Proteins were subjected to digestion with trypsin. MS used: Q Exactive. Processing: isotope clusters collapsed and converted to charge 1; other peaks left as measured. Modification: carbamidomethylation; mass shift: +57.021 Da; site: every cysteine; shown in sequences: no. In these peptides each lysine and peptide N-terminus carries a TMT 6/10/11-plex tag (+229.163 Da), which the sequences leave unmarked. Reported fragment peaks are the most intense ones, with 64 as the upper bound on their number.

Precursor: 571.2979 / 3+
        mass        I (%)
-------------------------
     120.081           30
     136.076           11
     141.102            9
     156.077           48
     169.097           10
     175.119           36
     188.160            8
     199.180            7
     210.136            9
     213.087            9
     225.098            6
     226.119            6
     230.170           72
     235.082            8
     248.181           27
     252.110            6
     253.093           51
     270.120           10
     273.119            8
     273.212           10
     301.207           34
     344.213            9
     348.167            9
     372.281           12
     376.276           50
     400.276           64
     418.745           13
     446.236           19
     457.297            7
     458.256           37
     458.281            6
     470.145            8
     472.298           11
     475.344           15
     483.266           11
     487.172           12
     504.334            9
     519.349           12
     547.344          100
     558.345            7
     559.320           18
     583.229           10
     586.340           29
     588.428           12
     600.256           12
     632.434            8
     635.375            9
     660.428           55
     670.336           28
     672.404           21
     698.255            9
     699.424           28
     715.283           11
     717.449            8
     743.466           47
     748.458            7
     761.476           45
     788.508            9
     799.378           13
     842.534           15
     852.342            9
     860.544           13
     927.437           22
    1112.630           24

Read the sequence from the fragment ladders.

The precursor, m/z 571.2979 with charge state 3+, has neutral mass 1710.872 Da.

y fragments, read from the C-terminus, starting with one water and one proton (19.018):
y1 156.077: +137.059 = H
y2 270.120: +114.043 = N
y4 487.172: +217.052 = a mass that would fit C(+57.02) + G
y5 600.256: +113.084 = L/I
y6 715.283: +115.027 = D
y7 852.342: +137.059 = H
Taking the last y ion from MH+ leaves 859.54 = unidentified residues

For the b series, read from the N-terminus and start from a proton (1.007):
b1 301.207: +300.200 = A with the terminal +229.16
b2 400.276: +99.069 = V
b3 547.344: +147.068 = F
b4 660.428: +113.084 = L/I
b5 761.476: +101.048 = T
b6 860.544: +99.068 = V
b8 1112.630: +252.086 = a mass that would fit D + H

What the steps support is AVFLTVHDL{217.052}NH; they leave the rest open. Each L may be isoleucine.

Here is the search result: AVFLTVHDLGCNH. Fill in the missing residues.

The gap of 217.052 is GC[+57.0215], calculated 217.052.
The whole peptide comes to 1710.871 Da, against 1710.872 measured.

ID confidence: strong, 95%
Fragment ions: immonium F = 120.08 | y1 = 156.08 | tag ion = 230.17 | y2-18 = 252.11 | y2-17 = 253.09 | y2 = 270.12 | a1 = 273.21 | b1 = 301.21 | a2 = 372.28 | b2 = 400.28 | y4-17 = 470.15 | y4 = 487.17 | a3 = 519.35 | b3 = 547.34 | y5-17 = 583.23 | y5 = 600.26 | a4 = 632.43 | b4 = 660.43 | y6-17 = 698.26 | y6 = 715.28 | b5-18 = 743.47 | b5 = 761.48 | b6-18 = 842.53 | y7 = 852.34 | b6 = 860.54 | b8 = 1112.63